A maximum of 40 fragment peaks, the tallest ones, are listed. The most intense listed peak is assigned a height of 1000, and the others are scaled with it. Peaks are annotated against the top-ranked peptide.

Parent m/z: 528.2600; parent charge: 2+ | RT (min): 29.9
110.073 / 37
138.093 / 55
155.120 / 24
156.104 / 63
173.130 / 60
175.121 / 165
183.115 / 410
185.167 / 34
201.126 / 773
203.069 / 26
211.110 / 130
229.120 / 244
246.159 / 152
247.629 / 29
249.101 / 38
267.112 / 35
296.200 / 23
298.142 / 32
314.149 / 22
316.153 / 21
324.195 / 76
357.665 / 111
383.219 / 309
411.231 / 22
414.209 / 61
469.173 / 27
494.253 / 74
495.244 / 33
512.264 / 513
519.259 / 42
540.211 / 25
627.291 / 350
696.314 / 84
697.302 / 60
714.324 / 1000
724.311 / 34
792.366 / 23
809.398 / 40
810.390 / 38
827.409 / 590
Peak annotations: 175.121 y1, 246.159 y2, 383.219 y3, 512.264 y4, 627.291 y5, 314.149 y5^2+, 714.324 y6, 357.665 y6^2+, 827.409 y7, 414.209 y7^2+, 229.120 b2, 494.253 y4-18, 247.629 y4-18^2+, 696.314 y6-18, 697.302 y6-17, 809.398 y7-18, 810.390 y7-17, 211.110 b2-18, 324.195 b3-18, 411.231 b4-18, 792.366 b7-18, 201.126 a2, 519.259 precursor-18^2+, 203.069 int(SD), 249.101 int(EH-18), 267.112 int(EH), 298.142 int(LSD-18), 316.153 int(LSD), 469.173 int(SDEH), 110.073 immonium H
Sequences that fit:
- EVLSDEHAR [90%]
Modifications: none | Molecular formula: C43H70N14O17 | Calculated mass: 1054.5043 Da | Precursor mass error: +1.1 ppm | Matched intensity: 87% | Observed mass: 1054.505 Da

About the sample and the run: Taxon: Homo sapiens. Fragmentation: HCD.